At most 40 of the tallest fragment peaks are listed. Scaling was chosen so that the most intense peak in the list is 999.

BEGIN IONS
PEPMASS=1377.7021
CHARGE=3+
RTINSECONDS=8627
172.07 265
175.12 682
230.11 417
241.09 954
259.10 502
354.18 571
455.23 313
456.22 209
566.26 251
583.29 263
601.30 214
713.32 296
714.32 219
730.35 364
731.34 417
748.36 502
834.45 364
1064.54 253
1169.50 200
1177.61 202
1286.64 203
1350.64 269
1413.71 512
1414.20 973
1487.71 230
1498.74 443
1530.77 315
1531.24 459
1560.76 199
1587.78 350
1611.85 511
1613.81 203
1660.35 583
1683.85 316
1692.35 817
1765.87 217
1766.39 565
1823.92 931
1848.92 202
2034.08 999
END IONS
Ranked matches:
* NGSITQFPILTM[Oxidation]PNDDITHPVPDLTGYITEGQIFVDR - probable, 90%
PTMs: oxidation on M12
Formula: C184H284N46O60S
Monoisotopic mass: 4130.0307 Da
Intensity explained: 66%
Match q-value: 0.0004
Measured neutral mass: 4130.084 Da
Residues whose order the peaks leave open: N1-G2, I4-Q6, P8-N14, D15-V21, P22-D23, T25-Y27, T29-E30, G31-D36
Ions assigned: {"y1": 175.12, "y7": 834.45, "y9": 1064.54, "y10": 1177.61, "y13": 1498.74, "y14": 1611.85, "y16": 1823.92, "y30 2+": 1692.35, "y31 2+": 1765.87, "b2": 172.07, "b3": 259.10, "b6": 601.30, "b7": 748.36, "b14": 1530.77, "y30-CH4SO 2+": 1660.35, "y30-NH3 2+": 1683.85, "b3-H2O": 241.09, "b4-H2O": 354.18, "b5-H2O": 455.23, "b6-H2O": 583.29, "b7-H2O": 730.35, "b7-NH3": 731.34, "int(TQ)": 230.11, "y31 2+ iso1": 1766.39}

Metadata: Protease: trypsin. What were the spectra measured on? Q Exactive.